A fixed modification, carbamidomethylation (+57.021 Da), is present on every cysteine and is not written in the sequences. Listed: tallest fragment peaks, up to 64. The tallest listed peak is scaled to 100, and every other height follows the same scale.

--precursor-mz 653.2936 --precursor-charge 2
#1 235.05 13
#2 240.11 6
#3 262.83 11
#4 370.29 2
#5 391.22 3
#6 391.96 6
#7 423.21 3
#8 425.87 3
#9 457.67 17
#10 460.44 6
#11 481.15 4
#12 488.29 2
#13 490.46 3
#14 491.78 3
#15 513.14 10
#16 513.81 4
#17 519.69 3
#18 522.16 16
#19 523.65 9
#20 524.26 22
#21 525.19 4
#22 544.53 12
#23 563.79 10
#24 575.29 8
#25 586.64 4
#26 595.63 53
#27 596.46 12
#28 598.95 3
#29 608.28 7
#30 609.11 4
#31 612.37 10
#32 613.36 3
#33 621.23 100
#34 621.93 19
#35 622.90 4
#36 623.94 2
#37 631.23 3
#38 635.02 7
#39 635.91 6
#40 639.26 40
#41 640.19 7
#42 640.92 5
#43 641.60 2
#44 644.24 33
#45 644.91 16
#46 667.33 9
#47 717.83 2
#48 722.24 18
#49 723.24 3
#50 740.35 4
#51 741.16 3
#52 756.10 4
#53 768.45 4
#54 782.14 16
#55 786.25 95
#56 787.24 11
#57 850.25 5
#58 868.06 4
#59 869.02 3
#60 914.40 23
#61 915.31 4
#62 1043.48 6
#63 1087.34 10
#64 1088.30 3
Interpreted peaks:
y3: 423.21
y4: 524.26
y5: 639.26
y6: 786.25
y7: 914.40
y7 2+: 457.67
y8: 1043.48
y8 2+: 522.16
y9 2+: 595.63
b2: 262.83
b5: 667.33
b6: 782.14
a2: 235.05
precursor-H2O 2+: 644.24
y4 isotope: 525.19
y5 isotope: 640.19
y6 isotope: 787.24
y7 isotope: 915.31
Match: DFEKFDTM[Oxidation]TR 0.99
Molecular formula: C56H84N14O20S
Calculated mass: 1304.5707 Da
Precursor mass error: +1.5 ppm
Matched intensity: 51%
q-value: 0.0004
Source protein: DEAD-box ATP-dependent RNA helicase CshA (cshA, A0A2T5IF61)
Position in protein: 223-232
Organism: Trichococcus patagoniensis
Observed mass: 1304.573 Da
Order not fixed by the main ion series: M8-R10

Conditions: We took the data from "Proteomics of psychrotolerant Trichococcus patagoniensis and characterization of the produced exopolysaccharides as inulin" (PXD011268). Species: Trichococcus patagoniensis. The protease used was trypsin. Fragment spectra were generated by CID and measured on LTQ Orbitrap. Fragment m/z values are accurate only to about 0.5.